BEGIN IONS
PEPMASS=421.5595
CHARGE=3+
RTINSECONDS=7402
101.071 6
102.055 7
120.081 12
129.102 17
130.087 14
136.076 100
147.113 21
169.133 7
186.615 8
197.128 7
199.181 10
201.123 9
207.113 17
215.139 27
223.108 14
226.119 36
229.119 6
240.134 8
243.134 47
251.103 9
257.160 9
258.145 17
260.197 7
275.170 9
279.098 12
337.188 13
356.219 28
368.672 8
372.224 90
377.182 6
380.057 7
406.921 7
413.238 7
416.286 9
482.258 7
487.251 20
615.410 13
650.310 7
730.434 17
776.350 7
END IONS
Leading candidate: IELLGSYDPQK 0.99
Modifications: none | Explained intensity: 75% | Measured neutral mass: 1261.657 Da | Order not shown by the fragments: I1-E2, L4-S6
Fragment annotation:
immonium Q	101.07
immonium E	102.06
y1-H2O	129.10
y1-NH3	130.09
immonium Y	136.08
y1	147.11
y3^2	186.62
a2	215.14
internal SY-CO	223.11
internal PQ	226.12
b2	243.13
internal SY	251.10
y2-H2O	257.16
y2-NH3	258.15
y2	275.17
internal YD	279.10
b3	356.22
y3	372.22
internal ELLG	413.24
y4	487.25
y5	650.31
y7-H2O	776.35

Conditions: This sample is of Homo sapiens origin. Recorded for this sample: material: colorectal tissue, microdissected cells (FFPE); clinical group: normal mucosa. Digestion was done with trypsin. Fragmentation: HCD.